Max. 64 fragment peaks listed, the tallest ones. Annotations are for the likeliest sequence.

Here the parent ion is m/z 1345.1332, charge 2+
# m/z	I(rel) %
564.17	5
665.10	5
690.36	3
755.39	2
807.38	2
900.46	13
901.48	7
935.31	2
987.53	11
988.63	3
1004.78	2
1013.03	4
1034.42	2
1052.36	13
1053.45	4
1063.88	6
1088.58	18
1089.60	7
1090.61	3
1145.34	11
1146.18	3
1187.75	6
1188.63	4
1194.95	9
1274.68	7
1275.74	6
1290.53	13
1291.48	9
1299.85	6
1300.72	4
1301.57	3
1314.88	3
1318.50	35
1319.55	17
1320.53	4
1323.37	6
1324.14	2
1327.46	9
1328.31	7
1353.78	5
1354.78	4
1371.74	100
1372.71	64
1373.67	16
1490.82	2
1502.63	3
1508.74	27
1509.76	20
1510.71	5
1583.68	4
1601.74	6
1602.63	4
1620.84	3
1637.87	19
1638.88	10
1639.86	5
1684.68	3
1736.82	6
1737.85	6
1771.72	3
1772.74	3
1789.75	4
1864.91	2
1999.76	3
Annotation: 690.36 = y5, 900.46 = y7 +PL, 987.53 = y8 +S, 1088.58 = y9 +T, 1187.75 = y10 +V, 1274.68 = y11 +S, 1371.74 = y12 +P, 1508.74 = y13 +H, 1637.87 = y14 +E, 1736.82 = y15 +V, 1864.91 = y16 +Q, 1013.03 = y17^2 +C[Carbamidomethyl], 1145.34 = y19^2 +YT, 1194.95 = y20^2 +V, 564.17 = b5, 1052.36 = b9, 1318.50 = b11 +EH, 1502.63 = b13 +PS, 1601.74 = b14 +V, 1789.75 = b16 +TS, 1999.76 = b18 +PL, 1353.78 = y12-18, 1490.82 = y13-18, 1620.84 = y14-17, 807.38 = b7-18, 935.31 = b8-18, 1034.42 = b9-18, 1583.68 = b14-18, 1684.68 = b15-18, 1771.72 = b16-18, 1290.53 = a11, 901.48 = y7 isotope, 988.63 = y8 isotope, 1053.45 = b9 isotope, 1089.60 = y9 isotope, 1188.63 = y10 isotope, 1275.74 = y11 isotope, 1319.55 = b11 isotope, 1372.71 = y12 isotope, 1509.76 = y13 isotope, 1602.63 = b14 isotope, 1638.88 = y14 isotope, 1737.85 = y15 isotope
Assignment: [Formyl]-SGEVYTC[Carbamidomethyl]QVEHPSVTSPLTVEWR, probability 0.55 / S[Formyl]GEVYTC[Carbamidomethyl]QVEHPSVTSPLTVEWR, probability 0.25
Localization is not certain.

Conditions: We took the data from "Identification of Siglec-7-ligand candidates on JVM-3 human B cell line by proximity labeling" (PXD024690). The sample was obtained from Homo sapiens. Recorded for this sample: strain: JVM-3; material: cells; treatment: Siglec-7-Fc bait; extract: streptavidin pull-down of proximity-biotinylated proteins. Enzyme: trypsin. MS2 spectra: CID, acquired on LTQ Orbitrap Elite. Fragments were measured at unit resolution, so match them within 0.5 m/z.